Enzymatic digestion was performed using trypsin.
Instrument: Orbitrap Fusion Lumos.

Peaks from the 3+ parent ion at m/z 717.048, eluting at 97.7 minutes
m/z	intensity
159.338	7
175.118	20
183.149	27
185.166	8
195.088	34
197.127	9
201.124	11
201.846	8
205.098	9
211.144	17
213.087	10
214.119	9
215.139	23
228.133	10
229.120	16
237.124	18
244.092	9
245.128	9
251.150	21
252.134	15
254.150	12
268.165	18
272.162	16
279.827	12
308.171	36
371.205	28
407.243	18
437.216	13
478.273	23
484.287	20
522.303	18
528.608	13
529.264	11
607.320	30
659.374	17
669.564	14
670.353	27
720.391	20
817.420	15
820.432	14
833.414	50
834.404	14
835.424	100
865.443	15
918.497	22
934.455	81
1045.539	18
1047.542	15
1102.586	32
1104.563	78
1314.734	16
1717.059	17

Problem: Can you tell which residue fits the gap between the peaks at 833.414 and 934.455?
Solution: Difference 101.041, in line with threonine (T) (residue mass 101.048).

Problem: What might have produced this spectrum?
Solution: GHLVAELDPLGITYADLHSK, probability 99%

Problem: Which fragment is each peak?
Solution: internal PL-CO = 183.15 | b2 = 195.09 | internal IT-H2O = 197.13 | internal LD-CO = 201.12 | internal PL = 211.14 | internal DP = 213.09 | internal IT = 215.14 | internal LD = 229.12 | internal HL = 251.15 | internal GIT-H2O = 254.15 | internal PLG = 268.17 | internal GIT = 272.16 | b3 = 308.17 | y3 = 371.21 | b4 = 407.24 | internal ADLH = 437.22 | b5 = 478.27 | y4 = 484.29 | b6 = 607.32 | y6 = 670.35 | b7 = 720.39 | b8-H2O = 817.42 | y7 = 833.41 | b8 = 835.42 | y8 = 934.46 | y9 = 1047.54 | b11 = 1102.59 | y10 = 1104.56

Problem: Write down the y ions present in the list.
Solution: y3, y4, y6, y7, y8, y9 and y10.

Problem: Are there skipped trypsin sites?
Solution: Zero missed sites.

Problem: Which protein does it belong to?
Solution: 2-oxoglutarate dehydrogenase complex component E1 (g.37313, A0A1B6F0F5, Cuerna arida), residues 151 to 170 (not unique: other genes encoding it, 1).

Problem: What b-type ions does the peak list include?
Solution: b2, b3, b4, b5, b6, b7, b8 and b11.